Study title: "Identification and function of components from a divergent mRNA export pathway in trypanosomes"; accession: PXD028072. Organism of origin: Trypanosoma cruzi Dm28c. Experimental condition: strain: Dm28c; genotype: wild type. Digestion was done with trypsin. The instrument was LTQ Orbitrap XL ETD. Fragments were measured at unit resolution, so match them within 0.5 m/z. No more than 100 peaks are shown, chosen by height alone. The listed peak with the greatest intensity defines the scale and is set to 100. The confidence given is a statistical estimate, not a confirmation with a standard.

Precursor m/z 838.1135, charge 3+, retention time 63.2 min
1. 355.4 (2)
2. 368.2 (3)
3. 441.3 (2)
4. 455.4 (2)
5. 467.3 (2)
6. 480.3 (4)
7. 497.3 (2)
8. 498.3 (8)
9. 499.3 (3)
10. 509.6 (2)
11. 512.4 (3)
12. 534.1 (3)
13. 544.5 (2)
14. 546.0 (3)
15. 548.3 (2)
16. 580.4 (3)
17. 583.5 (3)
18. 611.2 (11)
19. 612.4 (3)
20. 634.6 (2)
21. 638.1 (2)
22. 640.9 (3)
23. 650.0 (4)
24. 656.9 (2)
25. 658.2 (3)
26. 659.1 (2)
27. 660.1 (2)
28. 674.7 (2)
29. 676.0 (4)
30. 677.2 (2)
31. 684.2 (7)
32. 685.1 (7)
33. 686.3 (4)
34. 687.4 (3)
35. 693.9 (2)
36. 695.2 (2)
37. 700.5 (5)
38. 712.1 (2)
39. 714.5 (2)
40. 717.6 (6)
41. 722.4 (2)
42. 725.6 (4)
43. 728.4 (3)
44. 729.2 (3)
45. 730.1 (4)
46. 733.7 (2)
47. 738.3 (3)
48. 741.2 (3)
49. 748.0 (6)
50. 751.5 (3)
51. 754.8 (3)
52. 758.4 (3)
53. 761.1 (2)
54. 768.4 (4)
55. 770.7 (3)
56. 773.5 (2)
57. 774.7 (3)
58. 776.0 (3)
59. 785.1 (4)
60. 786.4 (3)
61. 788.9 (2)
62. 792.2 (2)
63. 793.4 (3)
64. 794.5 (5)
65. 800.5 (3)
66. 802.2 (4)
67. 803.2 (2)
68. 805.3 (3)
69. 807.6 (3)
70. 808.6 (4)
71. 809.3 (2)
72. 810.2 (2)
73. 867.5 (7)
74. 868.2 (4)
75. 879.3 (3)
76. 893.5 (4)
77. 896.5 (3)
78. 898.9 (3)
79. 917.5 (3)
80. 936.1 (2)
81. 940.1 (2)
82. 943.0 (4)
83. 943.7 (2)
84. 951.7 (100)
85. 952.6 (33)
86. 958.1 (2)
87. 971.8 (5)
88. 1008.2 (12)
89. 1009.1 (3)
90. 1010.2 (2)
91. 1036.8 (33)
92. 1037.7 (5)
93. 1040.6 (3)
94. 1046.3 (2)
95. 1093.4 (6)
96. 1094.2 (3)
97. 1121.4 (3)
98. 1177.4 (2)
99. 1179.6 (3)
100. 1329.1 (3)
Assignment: EVVLGLPAPYNTDTVLASLHSTSK
How sure: 0.90
Also possible: none in contention
Mods: none | Monoisotopic mass: 2511.3221 Da | Precursor error: -1.4 ppm | Bonds covered: 3 of 23 | From protein: Alanine aminotransferase (TCDM_05026, V5BJS7) | Protein's organism: Trypanosoma cruzi | Order not fixed by the main ion series: E1-L4, P7-K24
Explained peaks: b4 441.3, b5 498.3, b5+i 499.3, b6 611.2, y18^2 951.7, y19^2 1008.2, y20^2 1036.8